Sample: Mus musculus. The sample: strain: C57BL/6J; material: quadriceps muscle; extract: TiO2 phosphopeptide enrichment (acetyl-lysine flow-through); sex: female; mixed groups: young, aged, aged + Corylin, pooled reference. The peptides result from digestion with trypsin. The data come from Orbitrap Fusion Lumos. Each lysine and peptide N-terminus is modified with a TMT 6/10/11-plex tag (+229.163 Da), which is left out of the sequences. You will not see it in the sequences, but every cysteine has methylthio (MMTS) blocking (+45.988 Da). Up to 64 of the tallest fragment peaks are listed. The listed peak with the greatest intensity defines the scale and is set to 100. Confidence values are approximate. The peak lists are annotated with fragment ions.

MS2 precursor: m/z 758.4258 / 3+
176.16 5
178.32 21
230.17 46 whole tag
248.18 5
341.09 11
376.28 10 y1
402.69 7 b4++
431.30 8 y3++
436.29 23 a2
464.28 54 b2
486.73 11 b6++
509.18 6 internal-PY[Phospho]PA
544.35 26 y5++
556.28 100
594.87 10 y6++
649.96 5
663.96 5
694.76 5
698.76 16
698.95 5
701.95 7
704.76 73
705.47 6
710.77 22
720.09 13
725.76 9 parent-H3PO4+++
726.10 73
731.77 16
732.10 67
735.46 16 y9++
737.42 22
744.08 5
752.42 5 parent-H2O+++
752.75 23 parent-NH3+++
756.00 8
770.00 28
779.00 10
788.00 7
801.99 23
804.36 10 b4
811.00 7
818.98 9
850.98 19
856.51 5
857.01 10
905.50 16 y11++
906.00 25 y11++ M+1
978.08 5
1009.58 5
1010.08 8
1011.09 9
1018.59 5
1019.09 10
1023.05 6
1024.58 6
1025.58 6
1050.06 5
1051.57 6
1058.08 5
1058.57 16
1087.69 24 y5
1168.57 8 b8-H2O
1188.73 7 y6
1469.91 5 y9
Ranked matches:
1) PHPY[Phospho]PALTPEQKK - 99%
Mods: phosphorylation on Y4
Chemical formula: C94[13C]12H169N21[15N]3O28P
Calculated monoisotopic mass: 2272.2589 Da
Mass error: -1.5 ppm
Matched intensity: 33%
Backbone bonds with an ion: 7 of 12
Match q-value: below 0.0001
Protein match: Fructose-bisphosphate aldolase A (Aldoa, P05064)
Position in protein: 2-14
Taxon: Mus musculus
Observed mass: 2272.256 Da
Order not shown by the fragments: P1-H2, P3-Y4, P5-A6, P9-E10, Q11-K12